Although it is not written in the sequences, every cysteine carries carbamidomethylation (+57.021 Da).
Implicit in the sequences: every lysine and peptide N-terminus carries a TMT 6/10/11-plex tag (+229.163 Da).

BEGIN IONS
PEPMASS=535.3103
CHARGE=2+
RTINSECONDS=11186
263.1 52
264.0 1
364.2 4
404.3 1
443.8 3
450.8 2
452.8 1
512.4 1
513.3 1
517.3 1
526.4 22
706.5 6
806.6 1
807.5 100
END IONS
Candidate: VYTLTPF
How sure: 65%
Alternatives: other (confidence 35%)
Fragment ions:
  807.5 b5
  263.1 y2
  526.4 parent-H2O++
  706.5 b4
  364.2 y3

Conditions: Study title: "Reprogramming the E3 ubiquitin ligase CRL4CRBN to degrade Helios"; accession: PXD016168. The material is from Homo sapiens. Sample conditions: run type: fraction series; strain: Jurkat; material: cells; health: T-cell acute lymphoblastic leukemia cell line; time: 4 hours; tmt channels: vehicle (DMSO) x3, ALV1 1 µM, ALV2 1 µM; fraction: 22. Digestion of the proteins employed trypsin. Mass spectrometer Orbitrap Fusion Lumos, fragmentation CID. Fragment tolerance: 0.5 m/z.